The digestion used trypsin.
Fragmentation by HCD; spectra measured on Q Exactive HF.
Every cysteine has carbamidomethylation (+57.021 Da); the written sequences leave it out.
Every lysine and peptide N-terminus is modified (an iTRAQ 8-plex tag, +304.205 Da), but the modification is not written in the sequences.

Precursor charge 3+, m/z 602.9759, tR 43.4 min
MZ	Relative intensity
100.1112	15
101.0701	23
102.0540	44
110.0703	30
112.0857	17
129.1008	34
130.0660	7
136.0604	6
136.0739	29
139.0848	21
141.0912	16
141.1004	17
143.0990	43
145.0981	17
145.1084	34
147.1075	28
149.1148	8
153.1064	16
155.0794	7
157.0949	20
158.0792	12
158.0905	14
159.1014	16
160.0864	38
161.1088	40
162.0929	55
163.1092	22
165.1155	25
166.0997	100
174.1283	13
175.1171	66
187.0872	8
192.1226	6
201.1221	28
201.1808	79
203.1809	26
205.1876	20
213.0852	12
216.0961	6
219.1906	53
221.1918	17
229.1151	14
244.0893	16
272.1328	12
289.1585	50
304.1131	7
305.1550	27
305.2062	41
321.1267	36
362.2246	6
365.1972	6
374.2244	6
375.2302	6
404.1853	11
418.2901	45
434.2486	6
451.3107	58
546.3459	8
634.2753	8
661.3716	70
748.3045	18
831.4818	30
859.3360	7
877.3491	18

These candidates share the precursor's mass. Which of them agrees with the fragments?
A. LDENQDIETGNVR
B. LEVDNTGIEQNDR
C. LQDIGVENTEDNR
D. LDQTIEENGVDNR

The answer is C. Match counts for b and y ions: 2 for A, 3 for B, 9 for C and 5 for D.

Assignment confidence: 0.99
Peaks accounted for: 175.1171 is y1+, 289.1585 is y2+, 404.1853 is y3+, 634.2753 is y5+, 748.3045 is y6+, 877.3491 is y7+, 418.2901 is b1+, 546.3459 is b2+, 661.3716 is b3+, 831.4818 is b5+, 158.0905 is y1-NH3+, 272.1328 is y2-NH3+, 859.3360 is y7-H2O+, 101.0701 is Q immonium, 102.0540 is E immonium, 112.0857 is R-NH3 immonium